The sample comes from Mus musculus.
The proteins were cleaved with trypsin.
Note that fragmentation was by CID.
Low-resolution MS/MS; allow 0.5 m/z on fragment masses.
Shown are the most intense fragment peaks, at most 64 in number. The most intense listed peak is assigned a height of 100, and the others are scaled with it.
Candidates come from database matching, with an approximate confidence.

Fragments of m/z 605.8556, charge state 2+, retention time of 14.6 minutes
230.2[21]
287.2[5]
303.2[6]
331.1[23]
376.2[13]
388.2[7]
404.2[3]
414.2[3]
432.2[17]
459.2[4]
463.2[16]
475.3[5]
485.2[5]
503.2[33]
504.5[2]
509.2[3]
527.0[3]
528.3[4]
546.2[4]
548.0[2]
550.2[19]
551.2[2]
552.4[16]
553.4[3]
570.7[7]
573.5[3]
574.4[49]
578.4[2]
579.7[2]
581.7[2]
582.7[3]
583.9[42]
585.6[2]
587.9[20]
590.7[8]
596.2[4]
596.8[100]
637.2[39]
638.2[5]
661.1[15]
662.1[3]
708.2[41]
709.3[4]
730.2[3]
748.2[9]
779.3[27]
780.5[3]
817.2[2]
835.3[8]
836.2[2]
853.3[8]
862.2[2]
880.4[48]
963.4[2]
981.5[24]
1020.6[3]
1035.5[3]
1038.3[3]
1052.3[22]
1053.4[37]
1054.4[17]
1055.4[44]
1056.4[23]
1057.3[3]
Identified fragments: 376.2: y1, 463.2: y2, 550.2: y3, 637.2: y4, 708.2: y5, 779.3: y6, 880.4: y7, 331.1: b1, 432.2: b2, 503.2: b3, 574.4: b4, 661.1: b5, 748.2: b6, 835.3: b7, 414.2: b2-H2O, 485.2: b3-H2O, 730.2: b6-H2O, 817.2: b7-H2O, 303.2: a1, 404.2: a2, 475.3: a3, 546.2: a4, 596.8: precursor-H2O^2, 551.2: y3+i, 638.2: y4+i, 662.1: b5+i, 709.3: y5+i, 836.2: b7+i
Best match: (tmt)-TTAASSSK(tmt)
Reliability: secure
Formula: C45[13C]8H93N11[15N]2O18 | Calculated mass: 1209.6971 Da | Precursor error: -0.3 ppm | Backbone bonds with an ion: 7 of 7 | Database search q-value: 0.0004 | From protein: Formin-binding protein 4 (Fnbp4, Q6ZQ03) | Residues: 287-294 | Species: Mus musculus | Neutral mass: 1209.697 Da